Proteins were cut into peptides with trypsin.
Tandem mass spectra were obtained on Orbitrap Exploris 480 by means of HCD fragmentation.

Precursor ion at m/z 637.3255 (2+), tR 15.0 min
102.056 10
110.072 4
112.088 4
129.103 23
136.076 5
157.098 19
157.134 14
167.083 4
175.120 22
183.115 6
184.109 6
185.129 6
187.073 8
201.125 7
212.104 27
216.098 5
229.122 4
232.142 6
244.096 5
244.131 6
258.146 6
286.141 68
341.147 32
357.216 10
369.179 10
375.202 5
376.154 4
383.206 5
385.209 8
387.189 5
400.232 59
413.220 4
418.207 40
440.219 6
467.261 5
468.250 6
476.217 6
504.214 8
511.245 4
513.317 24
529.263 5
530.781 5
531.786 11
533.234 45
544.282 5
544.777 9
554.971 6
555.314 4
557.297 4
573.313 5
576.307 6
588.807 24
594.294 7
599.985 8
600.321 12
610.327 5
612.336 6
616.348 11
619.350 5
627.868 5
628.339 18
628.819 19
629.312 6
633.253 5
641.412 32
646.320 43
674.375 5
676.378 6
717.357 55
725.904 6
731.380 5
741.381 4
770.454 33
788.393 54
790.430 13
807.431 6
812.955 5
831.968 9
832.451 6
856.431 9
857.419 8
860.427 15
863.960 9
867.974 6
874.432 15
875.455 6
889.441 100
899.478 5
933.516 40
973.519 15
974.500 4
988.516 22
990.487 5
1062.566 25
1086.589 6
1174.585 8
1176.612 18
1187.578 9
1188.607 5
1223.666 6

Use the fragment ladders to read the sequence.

Precursor (2+) at m/z 637.3255: neutral mass 1272.636 Da.

y ions, from the C-terminus, starting at water plus a proton (19.018):
y1 175.120: +156.102 = R
y2 232.142: +57.022 = G
y ion 418.207: +186.065 = a gap (could be W, or A + D, or E + G, in either order)
y ion 533.234: +115.027 = tentatively D
y ion 646.320: +113.086 = L/I
y ion 717.357: +71.037 = A
y ion 788.393: +71.036 = A
y ion 889.441: +101.048 = T
y ion 988.516: +99.075 = V
y ion 1174.585: +186.069 = a gap (could be W, or A + D, or E + G, in either order)
Step from the final y ion to the whole peptide (MH+): 99.06 = V

Here is the b series, read from the N-terminus and starting from a proton (1.007):
b ion 157.098: +156.091 = a gap (could be R, or G + V, in either order)
b ion 286.141: +129.043 = E
b ion 385.209: +99.068 = V
b ion 557.297: +172.088 = a gap (could be A + T, in either order)
b ion 628.339: +71.042 = A

Between the cleavages of b 157.098 and y 1174.585, by the precursor mass: 57.03 = G

Reading, N- to C-terminus: VGEVTAAL[115.027 Da][186.065 Da]GR (unresolved stretches are given as masses). Any L could be I.

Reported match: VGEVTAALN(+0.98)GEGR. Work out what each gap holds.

The gap of 115.027 is N(+0.98), calculated 115.027.
The gap of 186.065 is GE, calculated 186.064.
The peptide's calculated mass is 1272.631 Da.

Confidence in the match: 99%
Peaks accounted for: 102.056 immonium E, 112.088 immonium R-NH3, 129.103 a_2, 157.098 b_2, 157.134 int(AL-CO), 175.120 y_1, 183.115 int(VT-H2O), 185.129 int(AL), 187.073 int(GE), 201.125 int(VT), 229.122 int(EV), 232.142 y_2, 244.096 int(GEG), 244.131 int(TAA), 258.146 a_3, 286.141 b_3, 357.216 a_4, 385.209 b_4, 387.189 int(GEVT), 418.207 y_4, 468.250 b_5-H2O, 533.234 y_5, 557.297 b_6, 610.327 b_7-H2O, 628.339 b_7, 628.819 precursor-NH3++, 646.320 y_6, 717.357 y_7, 788.393 y_8, 889.441 y_9, 988.516 y_10, 1174.585 y_12